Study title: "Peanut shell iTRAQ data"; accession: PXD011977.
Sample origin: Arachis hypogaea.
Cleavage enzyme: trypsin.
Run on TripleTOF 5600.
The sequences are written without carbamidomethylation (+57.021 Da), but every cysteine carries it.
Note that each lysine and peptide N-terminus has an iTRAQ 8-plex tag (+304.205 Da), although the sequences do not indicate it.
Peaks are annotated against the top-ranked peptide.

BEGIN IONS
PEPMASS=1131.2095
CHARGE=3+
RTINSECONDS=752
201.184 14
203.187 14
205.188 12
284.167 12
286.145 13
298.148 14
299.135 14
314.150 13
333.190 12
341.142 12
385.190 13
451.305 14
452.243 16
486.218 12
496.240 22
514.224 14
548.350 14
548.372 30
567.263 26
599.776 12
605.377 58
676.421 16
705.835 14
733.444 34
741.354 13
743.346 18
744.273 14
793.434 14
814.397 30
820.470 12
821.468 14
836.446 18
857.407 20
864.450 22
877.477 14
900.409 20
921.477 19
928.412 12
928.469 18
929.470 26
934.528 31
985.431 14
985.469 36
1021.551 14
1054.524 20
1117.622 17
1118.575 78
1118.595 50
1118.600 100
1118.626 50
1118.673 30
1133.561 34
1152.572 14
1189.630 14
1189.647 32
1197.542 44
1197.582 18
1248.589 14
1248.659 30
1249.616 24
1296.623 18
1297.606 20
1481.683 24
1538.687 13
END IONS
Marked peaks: 548.372 is y2 +PK | 605.377 is y3 +G | 676.421 is y4 +A | 733.444 is y5 +G | 820.470 is y6 +S | 934.528 is y8 +GG | 1021.551 is y9 +S | 1118.600 is y10 +P | 1189.647 is y11 +A | 452.243 is b1 +M[Oxidation] | 857.407 is b5 | 985.469 is b7 +AG | 1197.542 is b9 +PD | 1296.623 is b10 +V | 1481.683 is b13 +GGA | 1538.687 is b14 +G | 864.450 is b6-CH4SO | 299.135 is internal PSGG | 341.142 is internal AGPD
Top candidate: M[Oxidation]YQGGAGPDVGGAGAAEDDYAPSGGSGAGPK
Estimated confidence: 90%
Error: +5.4 ppm; From protein: Heat shock cognate 70 kDa protein (Ahy_B06g081994, A0A444YMG7); Residues: 569-599; Species: Arachis hypogaea